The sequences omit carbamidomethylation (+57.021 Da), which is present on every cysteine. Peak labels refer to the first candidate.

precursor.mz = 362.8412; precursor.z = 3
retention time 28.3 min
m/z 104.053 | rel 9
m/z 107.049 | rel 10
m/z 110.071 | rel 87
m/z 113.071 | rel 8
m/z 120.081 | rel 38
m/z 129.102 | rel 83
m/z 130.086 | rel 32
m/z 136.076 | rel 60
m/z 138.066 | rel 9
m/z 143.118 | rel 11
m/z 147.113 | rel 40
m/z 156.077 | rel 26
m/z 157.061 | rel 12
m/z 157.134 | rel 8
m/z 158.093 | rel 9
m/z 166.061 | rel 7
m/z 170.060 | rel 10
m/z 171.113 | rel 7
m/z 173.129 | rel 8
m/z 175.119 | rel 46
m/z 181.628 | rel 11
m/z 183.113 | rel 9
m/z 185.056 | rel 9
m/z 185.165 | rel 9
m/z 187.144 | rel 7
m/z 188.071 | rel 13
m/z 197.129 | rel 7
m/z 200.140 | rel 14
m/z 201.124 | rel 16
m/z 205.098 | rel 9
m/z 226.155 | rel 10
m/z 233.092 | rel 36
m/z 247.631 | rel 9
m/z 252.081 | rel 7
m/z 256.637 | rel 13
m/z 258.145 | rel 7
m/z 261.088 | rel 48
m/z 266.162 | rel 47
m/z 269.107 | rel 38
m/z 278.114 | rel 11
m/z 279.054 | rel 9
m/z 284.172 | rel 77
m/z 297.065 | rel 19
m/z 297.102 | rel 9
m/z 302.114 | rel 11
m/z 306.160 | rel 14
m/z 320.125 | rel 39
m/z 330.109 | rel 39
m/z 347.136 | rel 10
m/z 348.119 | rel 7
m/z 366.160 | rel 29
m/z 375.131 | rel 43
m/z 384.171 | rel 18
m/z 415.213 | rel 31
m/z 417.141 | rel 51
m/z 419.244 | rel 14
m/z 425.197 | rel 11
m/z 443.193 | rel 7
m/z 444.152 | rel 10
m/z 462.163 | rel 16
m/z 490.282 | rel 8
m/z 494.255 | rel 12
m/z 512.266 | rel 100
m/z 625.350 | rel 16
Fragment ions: 512.27 -> y(4), 110.07 -> immonium H, 129.10 -> y(1)-H2O, 284.17 -> y(2), 136.08 -> immonium Y, 261.09 -> internal-N(-nh3)Y, 266.16 -> y(2)-H2O, 375.13 -> internal-N(-nh3)YN, 147.11 -> y(1), 320.13 -> a(3), 330.11 -> b(3)-H2O, 269.11 -> internal-MH, 233.09 -> internal-N(-nh3)Y-CO, 130.09 -> y(1)-NH3, 415.21 -> y(3), 366.16 -> internal-PMH, 462.16 -> b(4), 625.35 -> y(5), 256.64 -> y(4) 2+, 494.26 -> y(4)-H2O, 157.06 -> a(2), 278.11 -> internal-YN, 444.15 -> b(4)-H2O, 104.05 -> immonium M, 185.06 -> b(2), 348.12 -> b(3)
Sequences that fit:
* SN(-nh3)YNLPMHK, 50%
* SNYN(-nh3)LPMHK, 20%
Precursor neutral mass: 1085.502 Da

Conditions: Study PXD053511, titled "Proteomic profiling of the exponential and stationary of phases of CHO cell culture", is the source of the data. Species: Cricetulus griseus. Conditions of this sample: strain: CHO-K1GS (non-antibody producing); material: cell pellet; medium: CD FortiCHO with 4 mM L-glutamine; treatment: cycloheximide before harvest; dose: 100 µg/ml for 5 min; time: 96 h (exponential phase). Protease used: trypsin. The instrument in this experiment was Orbitrap Eclipse; ions were fragmented by HCD.